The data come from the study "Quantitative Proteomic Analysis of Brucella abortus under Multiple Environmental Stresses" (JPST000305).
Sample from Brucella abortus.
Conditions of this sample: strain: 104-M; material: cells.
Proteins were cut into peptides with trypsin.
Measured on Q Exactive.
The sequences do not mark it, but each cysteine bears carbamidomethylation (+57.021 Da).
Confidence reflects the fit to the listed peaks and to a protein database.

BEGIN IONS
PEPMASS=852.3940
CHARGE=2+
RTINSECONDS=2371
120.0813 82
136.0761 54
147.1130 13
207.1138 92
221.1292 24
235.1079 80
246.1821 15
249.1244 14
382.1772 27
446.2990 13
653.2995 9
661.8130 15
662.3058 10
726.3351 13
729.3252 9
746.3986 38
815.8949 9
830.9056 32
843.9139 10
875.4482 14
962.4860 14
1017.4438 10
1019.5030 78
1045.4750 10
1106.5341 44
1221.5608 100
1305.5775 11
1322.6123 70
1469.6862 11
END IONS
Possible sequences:
1. AYFTN(deam)SGSEANDTVVK: 99%
PTMs: deamidation on N5
Calculated mass: 1702.7686 Da
Precursor mass error: +2.8 ppm
Intensity explained: 86%
Cleavages seen: 10 of 15
Protein match: Aminotransferase, class III (BruAb1_0186, Q57FI7)
Organism: Brucella abortus
Assignments: 120.0813: imm. F | 136.0761: imm. Y | 147.1130: y1 | 207.1138: a2 | 221.1292: internal FT-CO | 235.1079: b2 | 246.1821: y2 | 249.1244: internal FT | 382.1772: b3 | 446.2990: y4 | 653.2995: y13-NH3++ | 661.8130: y13++ | 726.3351: y14-H2O++ | 875.4482: y8 | 962.4860: y9 | 1019.5030: y10 | 1106.5341: y11 | 1221.5608: y12 | 1305.5775: y13-NH3 | 1322.6123: y13 | 1469.6862: y14